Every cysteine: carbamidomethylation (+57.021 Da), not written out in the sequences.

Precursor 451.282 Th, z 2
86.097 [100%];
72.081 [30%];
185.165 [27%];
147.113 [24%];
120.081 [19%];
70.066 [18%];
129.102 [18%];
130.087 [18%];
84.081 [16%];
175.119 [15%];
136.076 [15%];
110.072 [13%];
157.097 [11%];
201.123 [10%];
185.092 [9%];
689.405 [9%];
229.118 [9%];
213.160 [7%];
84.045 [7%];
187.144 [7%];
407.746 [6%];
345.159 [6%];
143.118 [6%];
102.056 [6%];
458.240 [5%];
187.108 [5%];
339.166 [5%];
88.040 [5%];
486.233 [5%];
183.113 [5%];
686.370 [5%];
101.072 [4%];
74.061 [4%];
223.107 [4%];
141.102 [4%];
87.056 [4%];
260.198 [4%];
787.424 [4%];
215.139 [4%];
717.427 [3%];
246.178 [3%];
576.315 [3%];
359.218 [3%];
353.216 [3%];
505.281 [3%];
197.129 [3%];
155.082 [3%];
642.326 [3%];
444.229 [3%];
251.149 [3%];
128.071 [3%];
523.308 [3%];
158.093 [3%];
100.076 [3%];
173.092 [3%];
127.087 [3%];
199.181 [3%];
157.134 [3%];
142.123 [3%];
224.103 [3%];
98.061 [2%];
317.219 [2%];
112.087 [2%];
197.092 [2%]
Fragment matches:
mz,ion
147.113,y1 +K
246.178,y2 +V
505.281,y4 +CV
576.315,y5 +A
689.405,y6 +L
213.160,b2 +LV
129.102,y1-H2O
130.087,y1-NH3
185.165,a2
345.159,int. LAC
444.229,int. VLAC
72.081,imm. V
84.081,imm. K-NH3
86.097,imm. L/I
Likeliest peptide: LVLACVVK
Confidence: 0.98
Matched intensity: 49% | Cleavages seen: 5 of 7 | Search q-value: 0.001 | Protein: CCR4-NOT transcription complex subunit let-711 (let-711, Q20937) | Measured neutral mass: 900.549 Da | Residues whose order the peaks leave open: L1-V2, C5-V6

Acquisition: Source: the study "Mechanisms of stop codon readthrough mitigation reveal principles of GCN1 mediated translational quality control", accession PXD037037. Species in the dataset: Caenorhabditis elegans and Homo sapiens. Peptides were produced with trypsin as the protease. Tandem mass spectra were obtained on Q Exactive HF by means of HCD fragmentation.